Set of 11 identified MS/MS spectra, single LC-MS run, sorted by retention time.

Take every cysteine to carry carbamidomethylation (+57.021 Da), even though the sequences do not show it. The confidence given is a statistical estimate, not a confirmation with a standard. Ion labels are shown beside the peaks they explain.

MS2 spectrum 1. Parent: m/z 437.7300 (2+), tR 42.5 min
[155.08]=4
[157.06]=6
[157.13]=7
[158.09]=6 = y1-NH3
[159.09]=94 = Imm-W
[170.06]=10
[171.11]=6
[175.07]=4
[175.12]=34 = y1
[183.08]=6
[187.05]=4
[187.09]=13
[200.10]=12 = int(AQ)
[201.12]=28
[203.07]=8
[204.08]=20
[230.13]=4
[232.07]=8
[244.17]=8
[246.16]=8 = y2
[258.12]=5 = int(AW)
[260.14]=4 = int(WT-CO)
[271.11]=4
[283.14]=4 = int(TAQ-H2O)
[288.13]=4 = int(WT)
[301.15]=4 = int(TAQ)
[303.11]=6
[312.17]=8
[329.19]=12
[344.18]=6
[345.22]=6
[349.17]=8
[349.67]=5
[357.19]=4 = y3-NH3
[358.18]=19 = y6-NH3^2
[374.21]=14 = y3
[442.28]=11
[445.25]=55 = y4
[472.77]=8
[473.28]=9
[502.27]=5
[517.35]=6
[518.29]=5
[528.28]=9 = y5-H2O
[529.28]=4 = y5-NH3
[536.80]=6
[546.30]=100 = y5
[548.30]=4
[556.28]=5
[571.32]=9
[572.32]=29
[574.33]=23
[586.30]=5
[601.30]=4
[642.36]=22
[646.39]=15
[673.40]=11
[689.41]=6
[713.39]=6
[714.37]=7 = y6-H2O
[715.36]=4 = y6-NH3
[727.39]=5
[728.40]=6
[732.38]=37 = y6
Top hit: AAWTAQAR
Estimated confidence: 0.99
Explained intensity: 52%

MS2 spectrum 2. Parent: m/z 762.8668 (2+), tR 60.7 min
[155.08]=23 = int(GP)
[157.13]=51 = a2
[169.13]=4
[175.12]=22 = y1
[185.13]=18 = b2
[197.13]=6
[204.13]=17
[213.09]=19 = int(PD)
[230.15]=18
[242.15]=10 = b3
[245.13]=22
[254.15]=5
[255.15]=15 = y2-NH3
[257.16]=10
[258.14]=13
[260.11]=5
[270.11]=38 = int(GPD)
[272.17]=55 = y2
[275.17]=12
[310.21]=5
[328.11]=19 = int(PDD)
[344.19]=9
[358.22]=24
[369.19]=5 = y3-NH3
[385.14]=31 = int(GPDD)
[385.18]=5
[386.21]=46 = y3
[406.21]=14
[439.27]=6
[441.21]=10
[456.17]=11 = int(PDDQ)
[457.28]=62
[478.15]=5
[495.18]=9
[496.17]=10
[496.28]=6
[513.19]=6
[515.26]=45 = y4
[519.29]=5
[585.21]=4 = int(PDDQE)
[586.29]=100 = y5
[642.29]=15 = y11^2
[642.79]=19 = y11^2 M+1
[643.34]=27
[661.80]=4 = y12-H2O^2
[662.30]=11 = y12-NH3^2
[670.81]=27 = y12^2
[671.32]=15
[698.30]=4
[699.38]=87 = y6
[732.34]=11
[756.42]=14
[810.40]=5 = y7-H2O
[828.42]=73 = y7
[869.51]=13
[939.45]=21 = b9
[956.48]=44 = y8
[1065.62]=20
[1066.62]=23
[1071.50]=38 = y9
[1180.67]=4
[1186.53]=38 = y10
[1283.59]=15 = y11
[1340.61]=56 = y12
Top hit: AIGPDDQELAENPR
Estimated confidence: 0.99
Explained intensity: 70%
Likely co-fragmented peptide: TKNNPVLIGEPGVGK (2+, m/z 761.93): 204.13 is y2; 230.15 is b2; 344.19 is b3; 457.28 is y5; 643.34 is y7; 756.42 is y8; 869.51 is y9; 1065.62 is y11

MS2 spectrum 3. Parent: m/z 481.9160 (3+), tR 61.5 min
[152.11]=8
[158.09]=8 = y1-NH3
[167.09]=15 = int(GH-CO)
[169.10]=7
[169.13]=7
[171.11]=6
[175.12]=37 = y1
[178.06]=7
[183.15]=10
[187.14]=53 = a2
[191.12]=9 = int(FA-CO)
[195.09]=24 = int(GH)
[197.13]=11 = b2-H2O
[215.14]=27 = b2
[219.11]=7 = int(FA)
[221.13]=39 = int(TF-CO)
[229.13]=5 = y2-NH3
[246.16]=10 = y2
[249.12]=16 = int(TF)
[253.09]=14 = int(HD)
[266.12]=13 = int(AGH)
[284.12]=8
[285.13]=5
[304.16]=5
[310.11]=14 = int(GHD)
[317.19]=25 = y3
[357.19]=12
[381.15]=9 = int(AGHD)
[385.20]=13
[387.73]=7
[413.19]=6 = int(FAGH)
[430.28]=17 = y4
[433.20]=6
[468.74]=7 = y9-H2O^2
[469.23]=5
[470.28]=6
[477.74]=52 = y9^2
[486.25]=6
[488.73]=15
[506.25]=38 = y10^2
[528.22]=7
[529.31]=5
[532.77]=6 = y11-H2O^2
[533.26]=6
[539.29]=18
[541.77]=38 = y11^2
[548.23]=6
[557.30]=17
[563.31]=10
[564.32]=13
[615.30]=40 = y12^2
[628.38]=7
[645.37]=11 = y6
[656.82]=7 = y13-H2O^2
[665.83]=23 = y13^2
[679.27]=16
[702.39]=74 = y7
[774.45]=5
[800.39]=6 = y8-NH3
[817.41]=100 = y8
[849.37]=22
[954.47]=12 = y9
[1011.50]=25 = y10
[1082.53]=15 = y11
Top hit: ITFAGHDGSQLAAR
Estimated confidence: 0.99
Explained intensity: 75%

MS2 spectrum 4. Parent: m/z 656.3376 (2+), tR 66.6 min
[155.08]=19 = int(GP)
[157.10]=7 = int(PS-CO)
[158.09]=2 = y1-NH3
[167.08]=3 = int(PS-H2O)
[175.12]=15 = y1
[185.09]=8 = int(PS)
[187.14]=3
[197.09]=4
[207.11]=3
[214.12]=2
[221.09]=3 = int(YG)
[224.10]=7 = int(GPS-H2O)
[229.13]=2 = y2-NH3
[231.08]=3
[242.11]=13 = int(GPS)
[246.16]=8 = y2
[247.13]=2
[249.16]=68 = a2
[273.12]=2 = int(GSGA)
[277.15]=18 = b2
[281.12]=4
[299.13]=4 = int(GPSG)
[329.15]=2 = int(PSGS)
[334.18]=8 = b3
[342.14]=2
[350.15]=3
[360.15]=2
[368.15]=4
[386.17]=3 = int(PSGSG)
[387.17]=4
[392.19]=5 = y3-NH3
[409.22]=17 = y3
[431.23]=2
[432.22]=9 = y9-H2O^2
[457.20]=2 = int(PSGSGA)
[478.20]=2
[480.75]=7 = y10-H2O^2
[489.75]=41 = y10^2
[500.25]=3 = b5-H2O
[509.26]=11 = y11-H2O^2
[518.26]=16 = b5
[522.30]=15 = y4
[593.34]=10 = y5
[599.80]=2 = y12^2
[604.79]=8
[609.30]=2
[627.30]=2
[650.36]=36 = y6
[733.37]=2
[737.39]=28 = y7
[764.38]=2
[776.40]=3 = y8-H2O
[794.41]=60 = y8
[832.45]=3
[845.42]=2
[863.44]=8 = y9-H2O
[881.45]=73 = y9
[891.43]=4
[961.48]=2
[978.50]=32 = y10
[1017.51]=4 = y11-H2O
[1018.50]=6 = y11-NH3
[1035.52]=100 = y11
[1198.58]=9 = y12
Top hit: LYGPSGSGAIYAR
Estimated confidence: 0.99
Explained intensity: 91%

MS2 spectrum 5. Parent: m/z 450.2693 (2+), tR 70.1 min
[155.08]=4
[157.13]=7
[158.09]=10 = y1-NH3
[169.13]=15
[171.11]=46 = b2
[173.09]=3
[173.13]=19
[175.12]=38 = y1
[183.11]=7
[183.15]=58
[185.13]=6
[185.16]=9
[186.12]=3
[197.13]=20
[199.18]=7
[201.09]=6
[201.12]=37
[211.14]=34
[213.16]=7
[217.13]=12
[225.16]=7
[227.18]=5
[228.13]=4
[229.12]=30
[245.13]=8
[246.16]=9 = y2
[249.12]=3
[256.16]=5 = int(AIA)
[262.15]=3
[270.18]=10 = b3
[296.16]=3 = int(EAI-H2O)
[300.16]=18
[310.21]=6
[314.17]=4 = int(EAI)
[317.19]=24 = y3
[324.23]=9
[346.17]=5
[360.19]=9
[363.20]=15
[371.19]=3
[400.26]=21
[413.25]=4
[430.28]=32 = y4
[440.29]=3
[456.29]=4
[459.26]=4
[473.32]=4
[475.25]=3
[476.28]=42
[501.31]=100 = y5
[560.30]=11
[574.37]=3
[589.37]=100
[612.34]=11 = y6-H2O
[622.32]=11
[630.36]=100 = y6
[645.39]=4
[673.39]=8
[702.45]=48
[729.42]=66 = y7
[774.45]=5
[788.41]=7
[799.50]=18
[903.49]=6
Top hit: GIVEAIAAR
Estimated confidence: 0.99
Explained intensity: 40%
Likely co-fragmented peptide: VPIILTSR (2+, m/z 449.79): 197.13 is b2; 262.15 is y2; 310.21 is b3; 363.20 is y3; 476.28 is y4; 589.37 is y5; 702.45 is y6; 799.50 is y7

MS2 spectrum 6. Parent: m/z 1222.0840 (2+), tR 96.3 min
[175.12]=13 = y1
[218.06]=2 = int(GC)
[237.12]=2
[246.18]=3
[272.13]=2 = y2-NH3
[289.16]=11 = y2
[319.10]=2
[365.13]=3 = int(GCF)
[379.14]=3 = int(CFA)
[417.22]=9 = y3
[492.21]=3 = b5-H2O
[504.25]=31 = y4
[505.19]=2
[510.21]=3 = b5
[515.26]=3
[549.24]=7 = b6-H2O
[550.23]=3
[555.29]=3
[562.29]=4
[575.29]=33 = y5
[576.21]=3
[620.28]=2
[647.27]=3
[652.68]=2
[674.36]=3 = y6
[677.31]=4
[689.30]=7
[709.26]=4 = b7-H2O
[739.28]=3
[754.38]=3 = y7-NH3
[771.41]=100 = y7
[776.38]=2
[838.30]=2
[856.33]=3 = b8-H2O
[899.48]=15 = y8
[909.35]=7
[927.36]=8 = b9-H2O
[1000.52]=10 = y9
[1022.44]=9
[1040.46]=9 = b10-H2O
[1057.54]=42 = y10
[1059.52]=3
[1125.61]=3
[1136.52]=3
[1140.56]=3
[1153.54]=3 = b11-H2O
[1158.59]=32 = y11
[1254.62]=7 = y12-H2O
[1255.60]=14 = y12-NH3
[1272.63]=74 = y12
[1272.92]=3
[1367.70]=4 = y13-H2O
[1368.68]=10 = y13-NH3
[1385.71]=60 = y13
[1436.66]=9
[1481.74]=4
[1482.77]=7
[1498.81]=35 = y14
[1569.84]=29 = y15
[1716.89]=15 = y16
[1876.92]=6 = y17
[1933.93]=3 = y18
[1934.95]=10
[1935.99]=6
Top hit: STYGTGCFALLNTGTQPVASQNR
Estimated confidence: 0.99
Explained intensity: 84%

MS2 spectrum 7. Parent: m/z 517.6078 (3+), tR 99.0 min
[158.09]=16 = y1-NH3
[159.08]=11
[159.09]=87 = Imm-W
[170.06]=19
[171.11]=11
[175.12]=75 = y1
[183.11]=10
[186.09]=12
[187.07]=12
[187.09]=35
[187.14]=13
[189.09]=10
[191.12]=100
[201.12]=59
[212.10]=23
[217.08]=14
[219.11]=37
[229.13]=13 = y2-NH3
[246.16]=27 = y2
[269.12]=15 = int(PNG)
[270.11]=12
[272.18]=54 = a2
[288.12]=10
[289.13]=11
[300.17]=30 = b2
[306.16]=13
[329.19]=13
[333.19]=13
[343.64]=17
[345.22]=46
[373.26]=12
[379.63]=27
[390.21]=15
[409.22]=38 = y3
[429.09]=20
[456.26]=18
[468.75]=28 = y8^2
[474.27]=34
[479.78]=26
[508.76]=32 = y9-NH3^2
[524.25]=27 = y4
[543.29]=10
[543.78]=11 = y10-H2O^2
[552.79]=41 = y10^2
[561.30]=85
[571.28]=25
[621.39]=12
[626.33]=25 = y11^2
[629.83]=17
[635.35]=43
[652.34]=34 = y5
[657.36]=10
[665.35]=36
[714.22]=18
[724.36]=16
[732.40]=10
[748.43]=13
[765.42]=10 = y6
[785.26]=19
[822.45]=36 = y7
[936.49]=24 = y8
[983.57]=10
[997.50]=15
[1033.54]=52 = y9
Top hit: LWFAPNGLKDYAR
Estimated confidence: 0.99
Explained intensity: 40%

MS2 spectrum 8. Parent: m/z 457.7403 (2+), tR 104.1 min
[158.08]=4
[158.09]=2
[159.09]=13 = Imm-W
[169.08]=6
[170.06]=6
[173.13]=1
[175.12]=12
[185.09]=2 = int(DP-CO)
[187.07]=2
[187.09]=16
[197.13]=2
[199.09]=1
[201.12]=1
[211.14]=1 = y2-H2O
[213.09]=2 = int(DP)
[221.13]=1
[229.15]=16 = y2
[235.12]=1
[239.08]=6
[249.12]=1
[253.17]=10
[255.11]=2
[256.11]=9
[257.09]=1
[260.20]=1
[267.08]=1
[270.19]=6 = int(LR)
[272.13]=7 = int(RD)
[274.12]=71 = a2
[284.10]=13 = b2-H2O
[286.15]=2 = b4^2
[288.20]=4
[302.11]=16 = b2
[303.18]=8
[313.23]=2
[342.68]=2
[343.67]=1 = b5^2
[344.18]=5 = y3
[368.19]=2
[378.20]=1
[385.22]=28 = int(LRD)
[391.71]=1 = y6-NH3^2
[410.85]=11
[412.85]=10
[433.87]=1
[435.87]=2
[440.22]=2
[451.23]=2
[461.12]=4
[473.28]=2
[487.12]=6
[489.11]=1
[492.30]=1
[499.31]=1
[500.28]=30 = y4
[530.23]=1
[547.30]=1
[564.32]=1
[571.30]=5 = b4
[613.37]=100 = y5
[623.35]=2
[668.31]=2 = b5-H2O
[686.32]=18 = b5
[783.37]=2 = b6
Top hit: DWLRDPL
Estimated confidence: 0.99
Explained intensity: 69%

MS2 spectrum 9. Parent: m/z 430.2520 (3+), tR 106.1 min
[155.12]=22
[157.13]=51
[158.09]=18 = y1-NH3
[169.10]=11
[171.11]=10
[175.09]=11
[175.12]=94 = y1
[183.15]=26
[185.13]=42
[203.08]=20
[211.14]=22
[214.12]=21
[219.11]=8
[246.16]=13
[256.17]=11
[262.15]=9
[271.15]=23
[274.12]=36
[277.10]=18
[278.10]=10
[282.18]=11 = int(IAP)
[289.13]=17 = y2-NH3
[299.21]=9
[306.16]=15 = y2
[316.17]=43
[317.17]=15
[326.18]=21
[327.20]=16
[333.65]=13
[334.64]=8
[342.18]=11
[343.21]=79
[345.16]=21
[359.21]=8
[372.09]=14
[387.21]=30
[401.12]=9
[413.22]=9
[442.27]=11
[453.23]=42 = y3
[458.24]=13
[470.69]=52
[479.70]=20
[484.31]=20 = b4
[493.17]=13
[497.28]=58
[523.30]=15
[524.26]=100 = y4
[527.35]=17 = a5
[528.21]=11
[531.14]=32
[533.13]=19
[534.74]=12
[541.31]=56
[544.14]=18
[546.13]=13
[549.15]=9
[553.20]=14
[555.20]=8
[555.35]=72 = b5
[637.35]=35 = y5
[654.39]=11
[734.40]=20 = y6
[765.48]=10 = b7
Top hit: KIEIAPLAFMR
Estimated confidence: 0.99
Explained intensity: 31%

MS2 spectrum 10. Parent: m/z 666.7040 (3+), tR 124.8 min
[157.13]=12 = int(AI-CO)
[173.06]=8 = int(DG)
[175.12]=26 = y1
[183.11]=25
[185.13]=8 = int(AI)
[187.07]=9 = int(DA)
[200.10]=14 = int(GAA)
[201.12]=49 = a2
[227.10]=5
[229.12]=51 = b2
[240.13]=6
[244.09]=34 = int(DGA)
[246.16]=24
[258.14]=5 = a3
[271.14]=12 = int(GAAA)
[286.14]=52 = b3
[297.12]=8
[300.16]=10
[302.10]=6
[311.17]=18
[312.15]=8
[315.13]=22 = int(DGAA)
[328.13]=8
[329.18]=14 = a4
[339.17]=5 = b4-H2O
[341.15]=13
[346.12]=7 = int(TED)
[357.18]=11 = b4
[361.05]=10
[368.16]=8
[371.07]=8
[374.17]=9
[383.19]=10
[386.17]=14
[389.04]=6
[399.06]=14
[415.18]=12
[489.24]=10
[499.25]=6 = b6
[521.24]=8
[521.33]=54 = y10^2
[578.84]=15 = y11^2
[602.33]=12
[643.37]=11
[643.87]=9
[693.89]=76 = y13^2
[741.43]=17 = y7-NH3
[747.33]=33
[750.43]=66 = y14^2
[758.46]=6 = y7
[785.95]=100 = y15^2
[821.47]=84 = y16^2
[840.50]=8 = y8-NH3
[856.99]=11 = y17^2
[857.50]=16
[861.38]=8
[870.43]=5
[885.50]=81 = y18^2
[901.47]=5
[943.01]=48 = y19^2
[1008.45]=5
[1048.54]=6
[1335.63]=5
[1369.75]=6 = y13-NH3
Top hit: LDGAAAITEDALVASGLVRR
Estimated confidence: 0.99
Explained intensity: 72%

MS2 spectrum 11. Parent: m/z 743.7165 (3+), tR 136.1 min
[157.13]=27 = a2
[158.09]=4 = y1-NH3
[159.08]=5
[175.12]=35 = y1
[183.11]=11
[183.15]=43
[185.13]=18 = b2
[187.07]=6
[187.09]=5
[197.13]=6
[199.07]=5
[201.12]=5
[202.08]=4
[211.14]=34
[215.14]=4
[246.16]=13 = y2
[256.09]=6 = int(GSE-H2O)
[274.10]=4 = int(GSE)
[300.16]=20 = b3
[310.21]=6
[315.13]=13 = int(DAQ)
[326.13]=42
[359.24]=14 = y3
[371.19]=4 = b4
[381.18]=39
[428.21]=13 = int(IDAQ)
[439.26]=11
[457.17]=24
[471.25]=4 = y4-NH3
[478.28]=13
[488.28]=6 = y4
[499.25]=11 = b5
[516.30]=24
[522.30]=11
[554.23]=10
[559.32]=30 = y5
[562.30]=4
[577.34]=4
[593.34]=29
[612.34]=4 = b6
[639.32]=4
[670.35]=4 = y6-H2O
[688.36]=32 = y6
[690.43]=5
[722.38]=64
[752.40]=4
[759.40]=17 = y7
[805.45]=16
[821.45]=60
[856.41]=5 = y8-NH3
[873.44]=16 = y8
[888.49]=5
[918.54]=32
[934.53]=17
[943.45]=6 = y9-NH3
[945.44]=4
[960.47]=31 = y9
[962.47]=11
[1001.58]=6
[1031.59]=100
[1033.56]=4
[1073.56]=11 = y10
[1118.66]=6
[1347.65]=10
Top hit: AIDAQLSALGSELSNAEAELAR
Estimated confidence: 0.99
Explained intensity: 33%

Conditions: Organisms in this study: Alteromonas macleodii and Ruegeria pomeroyi DSS-3. Enzyme: trypsin. These spectra were measured on Orbitrap Fusion.